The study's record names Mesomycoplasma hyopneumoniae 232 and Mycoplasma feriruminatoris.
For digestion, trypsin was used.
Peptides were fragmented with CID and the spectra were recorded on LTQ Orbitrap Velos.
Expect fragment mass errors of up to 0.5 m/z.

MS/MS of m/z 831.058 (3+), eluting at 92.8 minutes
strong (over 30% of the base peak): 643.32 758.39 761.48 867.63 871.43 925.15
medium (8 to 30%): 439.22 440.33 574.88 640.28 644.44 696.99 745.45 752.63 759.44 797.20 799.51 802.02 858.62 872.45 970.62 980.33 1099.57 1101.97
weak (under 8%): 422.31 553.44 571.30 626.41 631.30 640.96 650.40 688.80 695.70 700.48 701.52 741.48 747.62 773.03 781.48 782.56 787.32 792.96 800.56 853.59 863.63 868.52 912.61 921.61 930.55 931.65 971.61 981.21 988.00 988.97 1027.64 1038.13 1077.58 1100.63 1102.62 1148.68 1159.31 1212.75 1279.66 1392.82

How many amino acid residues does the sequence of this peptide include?
The peptide is 23 residues long.

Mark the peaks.
643.32 is y5 | 758.39 is y6 | 871.43 is y7 | 970.62 is y8 | 1099.57 is y9 | 1212.75 is y10 | 921.61 is y17(2+) | 650.40 is b6 | 1077.58 is b11 | 1148.68 is b12 | 574.88 is b12(2+) | 1279.66 is b13 | 640.28 is b13(2+) | 696.99 is b14(2+) | 761.48 is b15(2+) | 867.63 is b17(2+) | 925.15 is b18(2+) | 1038.13 is b20(2+) | 1101.97 is b21(2+) | 626.41 is y5-17 | 631.30 is b13-18(2+) | 752.63 is b15-18(2+) | 802.02 is b16-18(2+) | 858.62 is b17-18(2+) | 644.44 is y5 isotope | 759.44 is y6 isotope | 872.45 is y7 isotope | 971.61 is y8 isotope | 1100.63 is y9 isotope

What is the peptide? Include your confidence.
MGADFKGDPSAAMLEVLDPEQNR 99%